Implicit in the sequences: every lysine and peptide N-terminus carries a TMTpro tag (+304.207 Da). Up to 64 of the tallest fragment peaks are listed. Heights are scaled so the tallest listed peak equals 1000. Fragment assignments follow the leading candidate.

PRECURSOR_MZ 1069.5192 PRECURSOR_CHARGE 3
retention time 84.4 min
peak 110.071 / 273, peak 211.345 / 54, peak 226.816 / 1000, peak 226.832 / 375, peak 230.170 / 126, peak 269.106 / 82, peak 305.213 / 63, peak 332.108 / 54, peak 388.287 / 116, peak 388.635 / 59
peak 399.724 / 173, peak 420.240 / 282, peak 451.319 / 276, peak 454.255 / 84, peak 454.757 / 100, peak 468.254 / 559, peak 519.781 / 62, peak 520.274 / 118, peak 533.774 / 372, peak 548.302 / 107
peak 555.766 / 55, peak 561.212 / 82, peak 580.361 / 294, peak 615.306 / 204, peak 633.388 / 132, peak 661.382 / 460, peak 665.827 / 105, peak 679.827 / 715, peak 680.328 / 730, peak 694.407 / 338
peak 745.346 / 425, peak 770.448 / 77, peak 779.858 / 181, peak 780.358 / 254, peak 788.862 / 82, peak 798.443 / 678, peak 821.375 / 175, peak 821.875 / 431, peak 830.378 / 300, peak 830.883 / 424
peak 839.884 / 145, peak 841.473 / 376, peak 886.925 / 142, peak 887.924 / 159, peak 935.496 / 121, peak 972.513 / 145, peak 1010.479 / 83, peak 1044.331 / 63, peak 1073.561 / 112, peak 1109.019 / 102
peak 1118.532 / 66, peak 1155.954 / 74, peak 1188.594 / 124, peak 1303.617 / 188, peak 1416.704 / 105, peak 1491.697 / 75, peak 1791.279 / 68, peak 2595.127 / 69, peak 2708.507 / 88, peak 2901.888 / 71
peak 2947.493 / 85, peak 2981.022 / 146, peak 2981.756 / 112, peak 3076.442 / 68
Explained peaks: 451.32 (y1), 580.36 (y2), 694.41 (y3), 841.47 (y4), 972.51 (y5), 1073.56 (y6), 1188.59 (y7), 1303.62 (y8), 1416.70 (y9), 420.24 (b1), 548.30 (b3), 661.38 (b4), 798.44 (b5), 399.72 (b5^2+), 935.50 (b6), 468.25 (b6^2+), 533.77 (b7^2+), 615.31 (b8^2+), 679.83 (b9^2+), 745.35 (b10^2+), 788.86 (b11^2+), 779.86 (b11-18^2+), 830.38 (b12-18^2+), 886.93 (b13-18^2+), 1109.02 (b17-18^2+), 633.39 (a4), 770.45 (a5), 269.11 (internal HM), 332.11 (internal DDT), 561.21 (internal HMYE), 110.07 (Imm-H), 305.21 (tag ion), 680.33 (b9^2+ M+1), 780.36 (b11-18^2+ M+1), 830.88 (b12-18^2+ M+1)
Match: DAGIHHMYEMSTLIDDTMFNEK
Reliability: 99%
Calculated monoisotopic mass: 3205.5379 Da; Matched intensity: 68%; Cleavages seen: 19 of 21; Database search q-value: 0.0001; Protein match: Citrate synthase (citZ, Q6MQB4); Stretches of unproven order: A2-G3, T12-L13

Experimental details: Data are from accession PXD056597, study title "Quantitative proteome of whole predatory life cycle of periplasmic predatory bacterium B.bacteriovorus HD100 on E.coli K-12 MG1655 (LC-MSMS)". Species sampled: Bdellovibrio bacteriovorus HD100. Sample details: strain: HD100 and K-12 MG1655; material: cell pellet; genotype: wild type; medium: Ca/HEPES buffer. Proteolytic enzyme: trypsin. These spectra were measured on Orbitrap Fusion Lumos.